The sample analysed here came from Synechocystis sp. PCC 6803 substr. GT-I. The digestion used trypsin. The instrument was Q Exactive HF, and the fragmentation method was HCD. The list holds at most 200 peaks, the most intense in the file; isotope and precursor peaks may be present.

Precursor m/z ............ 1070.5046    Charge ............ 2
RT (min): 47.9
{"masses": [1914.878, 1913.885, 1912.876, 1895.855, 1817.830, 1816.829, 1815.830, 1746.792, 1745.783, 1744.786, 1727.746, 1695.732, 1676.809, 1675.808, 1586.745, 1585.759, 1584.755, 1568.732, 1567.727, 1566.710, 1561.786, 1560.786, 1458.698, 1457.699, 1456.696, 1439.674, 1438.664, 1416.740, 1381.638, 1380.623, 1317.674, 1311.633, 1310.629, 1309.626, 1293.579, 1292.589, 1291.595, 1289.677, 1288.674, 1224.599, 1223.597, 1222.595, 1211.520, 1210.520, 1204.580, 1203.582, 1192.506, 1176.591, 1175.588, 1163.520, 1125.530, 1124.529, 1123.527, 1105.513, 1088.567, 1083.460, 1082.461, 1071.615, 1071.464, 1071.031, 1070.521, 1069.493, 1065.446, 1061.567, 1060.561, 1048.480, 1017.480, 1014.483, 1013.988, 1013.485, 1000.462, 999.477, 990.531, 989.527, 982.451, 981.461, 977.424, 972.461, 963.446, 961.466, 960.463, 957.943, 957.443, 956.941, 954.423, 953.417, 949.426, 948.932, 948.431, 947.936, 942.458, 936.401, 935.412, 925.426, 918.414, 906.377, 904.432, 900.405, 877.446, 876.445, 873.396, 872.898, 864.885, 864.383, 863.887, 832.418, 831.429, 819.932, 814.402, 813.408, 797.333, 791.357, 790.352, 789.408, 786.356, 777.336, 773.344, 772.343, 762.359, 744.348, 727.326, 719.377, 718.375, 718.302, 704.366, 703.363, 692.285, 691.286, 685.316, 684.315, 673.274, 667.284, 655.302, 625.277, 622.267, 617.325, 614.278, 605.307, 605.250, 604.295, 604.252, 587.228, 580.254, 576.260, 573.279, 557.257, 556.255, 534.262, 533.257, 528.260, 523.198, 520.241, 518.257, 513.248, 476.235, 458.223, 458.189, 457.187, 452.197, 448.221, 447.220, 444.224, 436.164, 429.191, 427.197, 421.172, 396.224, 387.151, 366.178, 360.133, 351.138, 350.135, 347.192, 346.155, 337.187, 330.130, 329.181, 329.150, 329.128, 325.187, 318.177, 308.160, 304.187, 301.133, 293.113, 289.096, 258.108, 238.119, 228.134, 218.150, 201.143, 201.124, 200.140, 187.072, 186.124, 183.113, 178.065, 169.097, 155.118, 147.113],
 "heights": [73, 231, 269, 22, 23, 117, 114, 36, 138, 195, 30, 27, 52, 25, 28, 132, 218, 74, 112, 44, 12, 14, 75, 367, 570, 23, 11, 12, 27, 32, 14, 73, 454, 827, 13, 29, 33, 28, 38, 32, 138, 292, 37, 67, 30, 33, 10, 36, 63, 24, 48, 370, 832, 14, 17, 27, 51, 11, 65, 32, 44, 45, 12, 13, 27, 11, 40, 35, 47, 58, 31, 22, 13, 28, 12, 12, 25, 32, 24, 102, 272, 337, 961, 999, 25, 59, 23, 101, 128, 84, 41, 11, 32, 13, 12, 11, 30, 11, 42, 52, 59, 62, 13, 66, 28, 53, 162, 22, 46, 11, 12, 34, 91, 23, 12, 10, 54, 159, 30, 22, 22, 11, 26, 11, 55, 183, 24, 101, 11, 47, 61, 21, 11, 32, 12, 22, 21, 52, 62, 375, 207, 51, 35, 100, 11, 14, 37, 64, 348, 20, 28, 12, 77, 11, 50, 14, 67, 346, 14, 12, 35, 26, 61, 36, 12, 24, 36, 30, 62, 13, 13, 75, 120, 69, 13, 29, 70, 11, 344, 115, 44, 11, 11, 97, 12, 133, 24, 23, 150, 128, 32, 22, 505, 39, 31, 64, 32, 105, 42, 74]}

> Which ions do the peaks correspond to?
147.113 -> y1; 169.097 -> int PA; 187.072 -> int GE; 200.140 -> a2; 201.124 -> y2-NH3; 201.143 -> a2 13C; 218.150 -> y2; 228.134 -> b2; 258.108 -> int EQ; 289.096 -> int C[+57.0215]Q; 293.113 -> int YE; 308.160 -> b3-NH3; 325.187 -> b3; 329.128 -> int PAC[+57.0215]; 329.181 -> y3-H2O; 330.130 -> int EEA; 347.192 -> y3; 360.133 -> int AC[+57.0215]Q; 387.151 -> int AGEE; 396.224 -> b4; 421.172 -> int YEQ; 436.164 -> int C[+57.0215]QF; 457.187 -> int PAC[+57.0215]Q; 458.189 -> int PAC[+57.0215]Q 13C; 458.223 -> y4-H2O; 476.235 -> y4; 520.241 -> int VYEQ; 523.198 -> int C[+57.0215]QFS; 528.260 -> a5; 533.257 -> y5; 534.262 -> y5 13C; 556.255 -> b5; 557.257 -> b5 13C; 604.252 -> int PAC[+57.0215]QF; 604.295 -> y6; 605.250 -> int PAC[+57.0215]QF 13C; 667.284 -> b6-NH3; 684.315 -> b6; 685.316 -> b6 13C; 691.286 -> int PAC[+57.0215]QFS; 692.285 -> int PAC[+57.0215]QFS 13C; 703.363 -> y7; 704.366 -> y7 13C; 813.408 -> y8-H2O; 814.402 -> y8-NH3; 831.429 -> y8; 863.887 -> y15-H2O(2+); 864.383 -> y15-NH3(2+); 864.885 -> y15-NH3(2+) 13C; 872.898 -> y15(2+); 873.396 -> y15(2+) 13C; 900.405 -> b8-H2O; 918.414 -> b8; 942.458 -> y9-H2O; 947.936 -> y17-H2O(2+); 948.431 -> y17-NH3(2+); 948.932 -> y17-NH3(2+) 13C; 949.426 -> y17-NH3(2+) 13C2; 956.941 -> y17(2+); 957.443 -> y17(2+) 13C; 957.943 -> y17(2+) 13C2; 960.463 -> y9; 961.466 -> y9 13C; 999.477 -> b9-H2O; 1000.462 -> b9-NH3; 1013.485 -> y18(2+); 1013.988 -> y18(2+) 13C; 1014.483 -> y18(2+) 13C2; 1017.480 -> b9; 1105.513 -> y10-H2O; 1123.527 -> y10; 1124.529 -> y10 13C; 1125.530 -> y10 13C2; 1163.520 -> b10-NH3; 1222.595 -> y11; 1223.597 -> y11 13C; 1224.599 -> y11 13C2; 1309.626 -> y12; 1310.629 -> y12 13C; 1311.633 -> y12 13C2; 1439.674 -> y13-NH3; 1456.696 -> y13; 1457.699 -> y13 13C; 1458.698 -> y13 13C2; 1567.727 -> y14-NH3; 1568.732 -> y14-NH3 13C; 1584.755 -> y14; 1585.759 -> y14 13C; 1727.746 -> y15-NH3; 1744.786 -> y15; 1745.783 -> y15 13C; 1746.792 -> y15 13C2; 1815.830 -> y16; 1816.829 -> y16 13C; 1817.830 -> y16 13C2; 1895.855 -> y17-NH3; 1912.876 -> y17; 1913.885 -> y17 13C; 1914.878 -> y17 13C2

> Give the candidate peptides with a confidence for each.
1. NLPAC[+57.0215]QFSVYEQVAGEEAK (99%)

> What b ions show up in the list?
b2, b3, b4, b5, b6, b8 and b9.

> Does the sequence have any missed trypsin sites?
It has none.

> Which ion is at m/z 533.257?
m/z 533.257, ion y5, the last 5 residues (GEEAK), charge 1+.